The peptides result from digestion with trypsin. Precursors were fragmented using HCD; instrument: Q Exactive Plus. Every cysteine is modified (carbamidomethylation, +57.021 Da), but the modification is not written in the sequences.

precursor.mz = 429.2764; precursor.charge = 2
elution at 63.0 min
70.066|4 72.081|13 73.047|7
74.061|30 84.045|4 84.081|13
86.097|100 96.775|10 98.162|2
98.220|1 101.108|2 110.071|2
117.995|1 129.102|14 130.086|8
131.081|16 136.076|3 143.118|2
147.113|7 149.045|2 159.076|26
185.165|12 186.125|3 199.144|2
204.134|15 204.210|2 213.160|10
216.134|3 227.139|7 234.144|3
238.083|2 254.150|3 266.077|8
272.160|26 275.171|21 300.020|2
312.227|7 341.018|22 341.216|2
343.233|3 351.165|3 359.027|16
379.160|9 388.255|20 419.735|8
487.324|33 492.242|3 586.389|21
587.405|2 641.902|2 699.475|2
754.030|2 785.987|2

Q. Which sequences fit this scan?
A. TGLVVLAGK
Match confidence: 99%

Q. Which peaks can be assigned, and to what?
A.
m/z 72.08: immonium V
m/z 74.06: a1
m/z 84.08: immonium K-NH3
m/z 86.10: immonium L/I
m/z 101.11: immonium K
m/z 129.10: y1-H2O
m/z 130.09: y1-NH3
m/z 131.08: a2
m/z 147.11: y1
m/z 159.08: b2
m/z 185.17: internal LV-CO
m/z 186.13: y2-H2O
m/z 199.14: internal VV
m/z 204.13: y2
m/z 213.16: internal LV
m/z 254.15: b3-H2O
m/z 272.16: b3
m/z 275.17: y3
m/z 312.23: internal LVV
m/z 341.22: internal VLAG
m/z 388.26: y4
m/z 487.32: y5
m/z 586.39: y6
m/z 699.48: y7

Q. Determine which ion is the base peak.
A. The peak at m/z 86.097 is the ion immonium L/I, which here means the immonium ion of leucine or isoleucine.

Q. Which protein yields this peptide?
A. Aconitate hydratase A (citB, P09339, Bacillus subtilis), residues 778 to 786.

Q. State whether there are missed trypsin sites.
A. Missed cleavages: none.

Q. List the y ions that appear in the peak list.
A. y1, y2, y3, y4, y5, y6 and y7.